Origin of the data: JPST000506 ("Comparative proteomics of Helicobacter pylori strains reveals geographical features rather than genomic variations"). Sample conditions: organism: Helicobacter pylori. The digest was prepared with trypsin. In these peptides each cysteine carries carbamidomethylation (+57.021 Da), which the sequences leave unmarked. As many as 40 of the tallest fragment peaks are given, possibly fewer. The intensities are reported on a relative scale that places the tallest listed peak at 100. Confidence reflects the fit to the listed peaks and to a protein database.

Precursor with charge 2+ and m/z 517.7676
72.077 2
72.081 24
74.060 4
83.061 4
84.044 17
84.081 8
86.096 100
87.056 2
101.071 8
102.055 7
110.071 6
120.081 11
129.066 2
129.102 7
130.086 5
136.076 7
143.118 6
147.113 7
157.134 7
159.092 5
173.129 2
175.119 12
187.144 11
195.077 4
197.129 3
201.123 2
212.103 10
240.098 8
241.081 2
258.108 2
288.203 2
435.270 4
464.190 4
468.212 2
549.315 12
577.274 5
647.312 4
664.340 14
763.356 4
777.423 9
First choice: QEIDNFLR, 99%
Molecular formula: C45H71N13O15
Precursor mass error: +1.3 ppm
Bond coverage: 6 of 7
Labelled peaks: 86.10 imm(L/I), 84.04 imm(E-H2O), 664.34 y5, 175.12 y1, 549.32 y4, 120.08 imm(F), 777.42 y6, 240.10 b2-H2O, 101.07 a1, 102.06 imm(E), 647.31 y5-NH3, 435.27 y3, 87.06 imm(N), 288.20 y2, 241.08 b2-NH3, 468.21 b4-H2O, 258.11 b2